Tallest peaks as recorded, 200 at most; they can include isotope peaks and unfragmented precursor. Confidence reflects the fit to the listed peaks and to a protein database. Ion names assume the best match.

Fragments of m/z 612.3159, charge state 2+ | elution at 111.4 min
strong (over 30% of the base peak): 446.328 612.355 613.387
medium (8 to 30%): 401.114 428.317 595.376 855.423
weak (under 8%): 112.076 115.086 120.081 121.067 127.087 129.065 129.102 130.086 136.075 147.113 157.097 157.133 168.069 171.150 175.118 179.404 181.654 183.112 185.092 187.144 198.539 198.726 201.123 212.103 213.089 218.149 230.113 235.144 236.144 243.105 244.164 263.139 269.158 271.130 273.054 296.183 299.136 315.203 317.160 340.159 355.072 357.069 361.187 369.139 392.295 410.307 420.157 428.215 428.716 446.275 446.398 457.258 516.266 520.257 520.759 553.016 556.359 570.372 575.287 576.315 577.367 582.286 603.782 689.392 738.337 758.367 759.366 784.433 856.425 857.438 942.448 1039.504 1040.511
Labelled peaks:
* 147.113 = y1 +K
* 218.149 = y2 +A
* 315.203 = y3 +P
* 758.367 = y7
* 855.423 = y8 +P
* 428.215 = y8++
* 942.448 = y9 +S
* 1039.504 = y10 +P
* 520.257 = y10++
* 129.102 = y1-H2O
* 130.086 = y1-NH3
* 201.123 = y2-NH3
* 157.133 = a2
* 428.716 = y8++ iso1
* 520.759 = y10++ iso1
* 759.366 = y7 iso1
* 856.425 = y8 iso1
* 1040.511 = y10 iso1
Hits:
  ALPSPDEQAPAK (90%)
Modified residues: none | Formula: C53H86N14O19 | Calculated monoisotopic mass: 1222.6194 Da | Precursor mass error: -1.7 ppm | Cleavages seen: 7 of 11 | From protein: Probable cation-transporting ATPase I (ctpH, P96271) | Observed mass: 1222.617 Da

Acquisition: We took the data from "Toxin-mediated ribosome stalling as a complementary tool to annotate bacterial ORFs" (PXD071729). Sample: Mycobacterium tuberculosis H37Rv. Cleaved with trypsin. Spectra from Orbitrap Eclipse.